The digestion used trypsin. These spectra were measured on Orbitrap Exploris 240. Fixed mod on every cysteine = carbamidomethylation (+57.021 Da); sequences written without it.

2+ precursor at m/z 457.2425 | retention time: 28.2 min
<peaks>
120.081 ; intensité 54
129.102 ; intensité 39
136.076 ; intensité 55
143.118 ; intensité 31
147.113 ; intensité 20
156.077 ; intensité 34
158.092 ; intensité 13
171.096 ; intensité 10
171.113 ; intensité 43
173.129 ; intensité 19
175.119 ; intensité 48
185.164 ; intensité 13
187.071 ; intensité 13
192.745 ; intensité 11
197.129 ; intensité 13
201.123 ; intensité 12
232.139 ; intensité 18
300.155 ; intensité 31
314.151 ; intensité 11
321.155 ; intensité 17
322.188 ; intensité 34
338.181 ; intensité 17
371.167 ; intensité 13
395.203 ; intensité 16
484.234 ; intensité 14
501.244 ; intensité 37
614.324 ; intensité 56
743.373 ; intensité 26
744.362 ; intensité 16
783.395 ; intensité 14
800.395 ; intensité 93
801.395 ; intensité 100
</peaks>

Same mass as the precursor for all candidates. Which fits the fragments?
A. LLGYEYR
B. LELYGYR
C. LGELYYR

LGELYYR, labeled C.

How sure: 85%
Other contenders: IGELYYR (confidence 15%)
Marked peaks for the first candidate: immonium Y 136.076, a2+ 143.118, y1-NH3+ 158.092, b2+ 171.113, y1+ 175.119, internal-GE 187.071, b3+ 300.155, y2-NH3+ 321.155, y2+ 338.181, y3+ 501.244, y4+ 614.324, y5+ 743.373, y6+ 800.395